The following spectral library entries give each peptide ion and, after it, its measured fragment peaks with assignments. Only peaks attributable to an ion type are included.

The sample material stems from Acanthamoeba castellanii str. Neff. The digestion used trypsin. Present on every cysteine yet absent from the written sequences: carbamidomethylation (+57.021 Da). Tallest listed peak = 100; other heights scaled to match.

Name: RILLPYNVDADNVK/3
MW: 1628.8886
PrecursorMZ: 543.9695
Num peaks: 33
129.10 11 y1-18
130.09 3 y1-17
136.08 6 immonium Y
147.11 7 y1
159.08 4 int(DA-28)
186.12 7 int(NV-28)
187.07 5 int(DA)
214.12 2 int(NV)
230.08 2 int(DN)
233.13 5 int(PY-28)
246.18 3 y2
261.12 3 int(PY)
301.11 2 int(ADN)
343.20 2 y3-17
360.22 6 y3
375.16 9 int(PYN)
383.28 13 b3
416.14 6 int(DADN)
468.37 16 a4
475.25 4 y4
496.36 100 b4
546.29 18 y5
593.41 8 b5
661.31 45 y6
728.48 13 a6
756.48 30 b6
760.38 17 y7
842.52 6 a7
853.49 2 b7-17
857.40 4 y8-17
870.52 40 b7
874.43 19 y8
1020.46 5 y9-17
Reliability: 99%

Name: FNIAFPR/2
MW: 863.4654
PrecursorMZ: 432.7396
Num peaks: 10
120.08 100 immonium F
175.12 24 y1
245.09 12 b2-17
255.14 35 y2-17
262.12 27 b2
272.17 14 y2
419.24 24 y3
490.28 52 y4
603.36 54 y5
717.40 20 y6
Reliability: 99%